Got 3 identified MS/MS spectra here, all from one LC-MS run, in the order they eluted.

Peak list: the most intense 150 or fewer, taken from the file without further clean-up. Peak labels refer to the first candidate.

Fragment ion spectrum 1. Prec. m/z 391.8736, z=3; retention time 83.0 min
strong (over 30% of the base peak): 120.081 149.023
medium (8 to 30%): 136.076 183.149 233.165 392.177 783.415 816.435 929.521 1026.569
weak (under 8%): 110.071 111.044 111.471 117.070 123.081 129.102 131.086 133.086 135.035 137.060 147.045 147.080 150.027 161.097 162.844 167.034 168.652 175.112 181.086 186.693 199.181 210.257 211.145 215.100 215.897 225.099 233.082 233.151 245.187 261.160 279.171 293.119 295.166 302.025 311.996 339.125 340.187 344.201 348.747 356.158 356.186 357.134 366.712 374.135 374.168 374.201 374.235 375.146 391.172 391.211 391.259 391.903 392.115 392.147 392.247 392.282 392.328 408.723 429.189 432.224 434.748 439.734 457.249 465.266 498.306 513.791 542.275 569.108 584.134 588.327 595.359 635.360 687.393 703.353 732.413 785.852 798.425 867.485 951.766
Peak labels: 344.201: y5^2; 408.723: y6^2; 432.224: y3; 465.266: y7^2; 513.791: y8^2; 687.393: y5; 798.425: y6-H2O; 816.435: y6; 929.521: y7; 1026.569: b8
Likeliest peptide: M(+15.99)PLERVQRE
Conf.: 98%
Calculated mass: 1172.5972 Da | Precursor error: +1.5 ppm | Species: Homo sapiens | Order not fixed by the main ion series: R5-V6, Q7-R8

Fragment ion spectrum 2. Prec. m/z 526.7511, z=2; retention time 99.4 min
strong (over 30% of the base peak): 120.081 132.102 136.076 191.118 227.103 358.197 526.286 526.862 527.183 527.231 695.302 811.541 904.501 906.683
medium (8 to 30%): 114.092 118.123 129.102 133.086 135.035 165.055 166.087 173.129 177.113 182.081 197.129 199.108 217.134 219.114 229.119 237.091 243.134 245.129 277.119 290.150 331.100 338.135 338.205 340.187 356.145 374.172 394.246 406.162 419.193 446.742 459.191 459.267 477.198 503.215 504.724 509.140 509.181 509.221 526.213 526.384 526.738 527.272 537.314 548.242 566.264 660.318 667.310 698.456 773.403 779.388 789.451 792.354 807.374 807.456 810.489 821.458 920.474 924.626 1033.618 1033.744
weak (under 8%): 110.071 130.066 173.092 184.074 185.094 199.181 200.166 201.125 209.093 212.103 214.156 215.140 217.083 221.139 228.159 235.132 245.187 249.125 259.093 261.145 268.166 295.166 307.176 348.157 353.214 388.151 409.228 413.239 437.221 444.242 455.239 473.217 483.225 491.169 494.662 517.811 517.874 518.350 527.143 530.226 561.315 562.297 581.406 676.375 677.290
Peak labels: 114.092: y1-H2O; 120.081: immonium F; 132.102: y1; 191.118: a2; 219.114: b2; 243.134: y2-H2O; 261.145: y2; 290.150: b3; 338.135: internal EEP-H2O; 340.187: y3-H2O; 348.157: internal AFE; 356.145: internal EEP; 358.197: y3; 388.151: internal FEE-H2O; 406.162: internal FEE; 419.193: internal AAFE; 437.221: b4; 477.198: internal AFEE; 503.215: internal FEEP; 548.242: b5-H2O; 566.264: b5; 667.310: a6; 677.290: b6-H2O; 695.302: b6; 792.354: b7
Likeliest peptide: FAAFEEPEL
Conf.: 99%
Calculated mass: 1051.4862 Da | Precursor error: +1.3 ppm | Species: Homo sapiens | Order not fixed by the main ion series: F1-A2

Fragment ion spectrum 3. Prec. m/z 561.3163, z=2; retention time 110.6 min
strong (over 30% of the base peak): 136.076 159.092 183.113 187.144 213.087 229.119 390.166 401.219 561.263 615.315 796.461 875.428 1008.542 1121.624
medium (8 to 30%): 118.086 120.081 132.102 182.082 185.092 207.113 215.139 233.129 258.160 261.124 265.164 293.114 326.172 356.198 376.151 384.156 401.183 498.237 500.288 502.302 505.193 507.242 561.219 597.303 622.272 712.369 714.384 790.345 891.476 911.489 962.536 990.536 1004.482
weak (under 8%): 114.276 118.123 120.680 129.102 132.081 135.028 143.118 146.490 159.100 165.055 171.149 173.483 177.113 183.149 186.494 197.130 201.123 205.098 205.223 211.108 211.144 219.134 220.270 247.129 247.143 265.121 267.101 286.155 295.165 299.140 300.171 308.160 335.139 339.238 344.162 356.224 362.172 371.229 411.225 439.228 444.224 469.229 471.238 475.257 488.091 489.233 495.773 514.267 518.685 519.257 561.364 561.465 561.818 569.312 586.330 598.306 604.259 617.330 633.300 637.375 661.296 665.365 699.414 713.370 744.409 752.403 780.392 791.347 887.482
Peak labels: 132.102: y1; 136.076: immonium Y; 183.149: a2; 211.144: b2; 295.165: y2; 308.160: b3-H2O; 326.172: b3; 339.238: internal PLK; 495.773: b8^2; 502.302: internal PLKY; 586.330: y4; 665.365: internal PLKYY; 699.414: y5; 714.384: internal PDPLKY; 796.461: y6; 911.489: y7; 962.536: a8; 990.536: b8; 1008.542: y8; 1121.624: precursor
Likeliest peptide: LPDPLKYYL
Conf.: 98%
Calculated mass: 1120.6168 Da | Precursor error: +1.1 ppm | Species: Homo sapiens | Order not fixed by the main ion series: K6-Y7
Further peaks fit a co-eluting peptide: TLWVDPYEV [z=2] - 118.086: y1; 215.139: b2; 247.129: y2; 401.219: b3; 500.288: b4; 507.242: y4; 615.315: b5; 622.272: y5; 712.369: b6; 875.428: b7

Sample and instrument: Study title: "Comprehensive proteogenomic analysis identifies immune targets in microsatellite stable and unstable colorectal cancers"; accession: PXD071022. Organism of origin: Homo sapiens. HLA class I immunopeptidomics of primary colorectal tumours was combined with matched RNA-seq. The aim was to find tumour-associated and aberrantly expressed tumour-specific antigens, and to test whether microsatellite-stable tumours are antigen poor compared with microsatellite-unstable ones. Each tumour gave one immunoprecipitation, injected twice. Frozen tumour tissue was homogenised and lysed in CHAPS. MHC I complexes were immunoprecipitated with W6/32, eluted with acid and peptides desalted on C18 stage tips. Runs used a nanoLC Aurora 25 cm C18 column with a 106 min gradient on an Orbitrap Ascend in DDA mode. Sample details: material: primary tumor tissue (rectum); clinical group: rectum adenocarcinoma; extract: HLA class I peptides (W6/32 immunoprecipitation). Protease digestion: not performed. The mass spectrometer was Orbitrap Ascend.